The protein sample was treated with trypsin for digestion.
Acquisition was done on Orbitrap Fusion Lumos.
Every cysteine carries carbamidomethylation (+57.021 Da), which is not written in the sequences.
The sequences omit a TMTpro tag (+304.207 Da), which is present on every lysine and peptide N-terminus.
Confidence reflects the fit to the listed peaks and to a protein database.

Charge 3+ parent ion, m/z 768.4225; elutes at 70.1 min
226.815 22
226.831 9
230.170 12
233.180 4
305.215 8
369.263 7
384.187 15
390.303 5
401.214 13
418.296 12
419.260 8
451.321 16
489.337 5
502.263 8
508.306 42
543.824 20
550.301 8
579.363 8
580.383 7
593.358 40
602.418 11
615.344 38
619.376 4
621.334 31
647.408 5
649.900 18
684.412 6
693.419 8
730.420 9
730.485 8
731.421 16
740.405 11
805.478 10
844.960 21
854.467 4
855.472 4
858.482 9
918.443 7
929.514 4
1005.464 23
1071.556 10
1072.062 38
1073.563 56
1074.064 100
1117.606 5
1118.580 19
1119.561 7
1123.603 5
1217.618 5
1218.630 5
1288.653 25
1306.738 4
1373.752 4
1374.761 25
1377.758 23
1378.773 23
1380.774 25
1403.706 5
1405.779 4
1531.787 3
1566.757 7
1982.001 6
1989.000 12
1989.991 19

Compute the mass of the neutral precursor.
Mass (neutral) 2302.246 Da, computed as (m/z − 1.00728) × 3.

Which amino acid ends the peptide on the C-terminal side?
R, that is, arginine.

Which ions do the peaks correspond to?
cleaved tag = 305.22; b1++ = 369.26; y3-NH3 = 384.19; y3 = 401.21; y4 = 502.26; b3++ = 508.31; b4++ = 543.82; b5++ = 593.36; y5 = 615.34; b6++ = 649.90; b7-H2O++ = 684.41; b7++ = 693.42; b10++ = 844.96; y8 = 918.44; y9 = 1005.46; y11 = 1217.62; y11 iso1 = 1218.63; y12 = 1288.65; y14 = 1566.76

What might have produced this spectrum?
{"KYDAVISGMDITPER": 0.99}

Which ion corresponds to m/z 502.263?
m/z 502.263 is due to y4, that is, the last 4 residues (TPER), charge 1+.